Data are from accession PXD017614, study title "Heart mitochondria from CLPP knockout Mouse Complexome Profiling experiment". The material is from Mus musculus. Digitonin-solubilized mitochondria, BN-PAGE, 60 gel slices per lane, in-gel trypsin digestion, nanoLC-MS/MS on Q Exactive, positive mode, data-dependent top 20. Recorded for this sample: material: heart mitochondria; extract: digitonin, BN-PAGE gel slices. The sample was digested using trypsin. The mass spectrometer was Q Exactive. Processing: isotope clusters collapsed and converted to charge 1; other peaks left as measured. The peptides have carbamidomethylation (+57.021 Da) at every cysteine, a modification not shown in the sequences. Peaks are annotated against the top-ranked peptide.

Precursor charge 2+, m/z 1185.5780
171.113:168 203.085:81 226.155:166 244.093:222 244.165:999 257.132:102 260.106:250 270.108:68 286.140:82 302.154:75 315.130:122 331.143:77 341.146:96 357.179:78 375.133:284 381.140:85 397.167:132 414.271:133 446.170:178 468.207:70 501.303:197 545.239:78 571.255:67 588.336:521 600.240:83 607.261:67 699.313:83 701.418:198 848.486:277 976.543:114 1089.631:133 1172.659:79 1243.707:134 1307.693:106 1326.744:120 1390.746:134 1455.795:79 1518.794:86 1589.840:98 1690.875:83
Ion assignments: y2 +PK at 244.165, y4 +GL at 414.271, y5 +S at 501.303, y6 +S at 588.336, y7 +I at 701.418, y8 +F at 848.486, y9 +Q at 976.543, y10 +L at 1089.631, y12 +AM(ox) at 1307.693, b2 +VA at 171.113, b3 +M at 302.154, b5 +QD at 545.239, y2-H2O at 226.155, y11-CH4SO at 1172.659, y12-CH4SO at 1243.707, y13-CH4SO at 1390.746, y14-CH4SO at 1518.794, y15-CH4SO at 1589.840, y16-CH4SO at 1690.875, b7-H2O at 699.313, internal AM at 203.085, internal QD at 244.093, internal MQ at 260.106, internal QDA at 315.130, internal AMQ at 331.143, internal MQD at 375.133, internal AMQD at 446.170
Call: VAMQDATAQM(ox)AM(ox)LQFISSGLPK, 99%
Monoisotopic mass: 2369.1429 Da; Precursor error: -0.6 ppm; Intensity explained: 82%; Bond coverage: 12 of 21; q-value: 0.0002